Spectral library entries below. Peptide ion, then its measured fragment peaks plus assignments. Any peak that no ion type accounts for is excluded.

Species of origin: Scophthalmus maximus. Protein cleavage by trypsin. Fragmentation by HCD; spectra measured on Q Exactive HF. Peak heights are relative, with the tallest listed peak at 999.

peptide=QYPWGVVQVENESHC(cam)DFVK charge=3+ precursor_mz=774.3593
110.072	123	imm H
129.103	243	y1-H2O
130.086	111	y1-NH3
136.076	385	imm Y
147.113	272	y1
228.135	164	int. VQ
246.124	253	y4-NH3^2
256.142	215	int. PW-CO
264.134	999	a2
274.118	286	b2-H2O
284.139	278	int. PW
292.129	339	b2
341.161	179	int. PWG
372.155	119	b3-NH3
440.228	249	int. PWGV
539.298	143	int. PWGVV
615.253	133	b5-NH3
667.354	157	int. PWGVVQ
677.320	627	y17^3
682.299	131	y11^2
746.319	119	y12^2
768.358	207	parent-H2O^3
795.864	280	y13^2
805.362	111	y6
873.911	488	y15^2
892.397	236	y7
966.947	275	y16^2
1006.961	117	y17-NH3^2
1015.477	857	y17^2
1135.497	211	y9
1264.529	323	y10
1363.591	218	y11
1491.653	180	y12
1590.736	138	y13
Confidence: 99%

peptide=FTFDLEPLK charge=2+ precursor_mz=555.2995
120.081	999	imm F
129.102	81	y1-H2O
130.086	41	y1-NH3
147.113	111	y1
183.148	31	int. PL-CO
201.124	39	int. DL-CO
211.145	41	int. PL
221.129	510	a2
229.118	31	int. DL
231.113	96	b2-H2O
235.107	17	int. FD-CO
243.135	20	int. LE
249.123	211	b2
260.197	21	y2
263.103	37	int. FD
339.237	17	y3-H2O
357.250	468	y3
364.151	29	int. TFD
378.183	25	b3-H2O
431.241	21	y7^2
468.283	51	y4-H2O
477.235	25	int. TFDL
486.292	55	y4
505.226	30	int. FDLE
546.291	27	parent-H2O^2
599.375	141	y5
714.401	266	y6
861.472	599	y7
944.508	30	y8-H2O
962.520	243	y8
Confidence: 99%

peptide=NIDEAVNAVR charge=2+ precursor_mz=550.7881
175.119	108	y1
200.139	824	a2
228.135	132	b2
345.224	33	y3
459.267	115	y4
558.338	134	y5
629.377	183	y6
758.420	203	y7
855.428	62	y8-H2O
873.441	999	y8
Confidence: 99%